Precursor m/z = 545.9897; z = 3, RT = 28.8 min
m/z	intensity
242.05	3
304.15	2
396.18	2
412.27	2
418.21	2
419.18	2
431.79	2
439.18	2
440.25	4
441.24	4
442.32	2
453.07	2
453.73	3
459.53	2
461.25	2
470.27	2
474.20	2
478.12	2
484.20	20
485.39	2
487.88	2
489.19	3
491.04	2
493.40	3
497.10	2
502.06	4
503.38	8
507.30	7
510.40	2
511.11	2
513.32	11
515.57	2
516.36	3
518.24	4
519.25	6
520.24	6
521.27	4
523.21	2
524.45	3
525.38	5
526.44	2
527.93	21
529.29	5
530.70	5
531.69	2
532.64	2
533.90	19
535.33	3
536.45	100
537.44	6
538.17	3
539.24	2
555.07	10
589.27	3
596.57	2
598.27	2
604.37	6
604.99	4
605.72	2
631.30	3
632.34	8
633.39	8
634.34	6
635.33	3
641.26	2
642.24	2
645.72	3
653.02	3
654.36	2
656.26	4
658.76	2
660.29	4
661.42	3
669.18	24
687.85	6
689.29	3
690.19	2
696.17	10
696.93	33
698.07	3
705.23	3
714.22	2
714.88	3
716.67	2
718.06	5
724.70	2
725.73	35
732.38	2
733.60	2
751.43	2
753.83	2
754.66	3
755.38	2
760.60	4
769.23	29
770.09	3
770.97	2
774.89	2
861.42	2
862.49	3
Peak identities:
m/z 725.73: y(12)++
m/z 769.23: y(13)++
m/z 669.18: y(11)++
m/z 484.20: y(12)+++ or y(4)-NH3+
m/z 513.32: y(13)+++
m/z 555.07: y(9)++
m/z 598.27: y(5)+
Candidate: VSIEVPKREPRPTK, high, 99%
Formula: C72H126N22O21
Calculated mass: 1634.9468 Da
Share of listed intensity explained: 22%
Bond coverage: 5 of 13
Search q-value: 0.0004
Protein: Titin (Ttn, A2ASS6)
Position in protein: 10578-10591
Neutral mass: 1634.947 Da
Order taken from the database: E4-V5, P6-E9, P10-K14

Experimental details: Source species: Mus musculus. Conditions of this sample: strain: C57BL/6J; material: soleus muscle; treatment: hypergravity. Peptides were generated by digestion with trypsin. Source instrument: LTQ Orbitrap Elite. Fragment tolerance: 0.5 m/z.